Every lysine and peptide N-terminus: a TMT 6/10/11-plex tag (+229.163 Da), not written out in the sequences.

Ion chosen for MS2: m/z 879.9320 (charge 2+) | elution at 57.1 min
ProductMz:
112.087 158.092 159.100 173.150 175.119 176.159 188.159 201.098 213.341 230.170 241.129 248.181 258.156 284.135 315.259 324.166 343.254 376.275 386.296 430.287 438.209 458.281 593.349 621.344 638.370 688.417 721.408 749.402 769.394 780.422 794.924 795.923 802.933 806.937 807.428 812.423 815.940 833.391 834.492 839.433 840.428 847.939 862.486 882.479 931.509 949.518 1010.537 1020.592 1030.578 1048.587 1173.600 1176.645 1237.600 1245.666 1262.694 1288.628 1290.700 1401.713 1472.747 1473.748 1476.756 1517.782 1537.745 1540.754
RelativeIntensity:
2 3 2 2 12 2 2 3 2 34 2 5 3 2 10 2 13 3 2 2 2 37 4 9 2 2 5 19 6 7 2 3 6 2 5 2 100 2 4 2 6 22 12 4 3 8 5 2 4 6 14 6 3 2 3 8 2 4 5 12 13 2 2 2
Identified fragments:
175.119	y1
343.254	b1
458.281	b2
621.344	b3
749.402	b4
862.486	b5
949.518	b6
1048.587	b7
1176.645	b8
158.092	y1-NH3
258.156	y2-CH4SO
833.391	y7-CH4SO
1237.600	y10-CH4SO
931.509	b6-H2O
1030.578	b7-H2O
315.259	a1
430.287	a2
593.349	a3
721.408	a4
834.492	a5
1020.592	a7
847.939	prec-CH4SO^2
112.087	Imm-R-NH3
230.170	whole tag
Call: LDYQISVQNM(ox)M(ox)R [0.99]
Modifications: oxidation on M10 and oxidation on M11
Formula: C71[13C]4H124N19[15N]O24S2
Theoretical neutral mass: 1757.8643 Da
Order taken from the database: N9-M11

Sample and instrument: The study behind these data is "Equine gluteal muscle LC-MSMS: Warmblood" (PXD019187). The sample derives from Equus caballus. Sample conditions: strain: Warmblood; material: gluteus medius muscle; mixed groups: myofibrillar myopathy and control horses in one TMT10 set; extract: RIPA buffer protein extract, tryptic peptides. Digested with trypsin. The mass spectrometer was Q Exactive HF.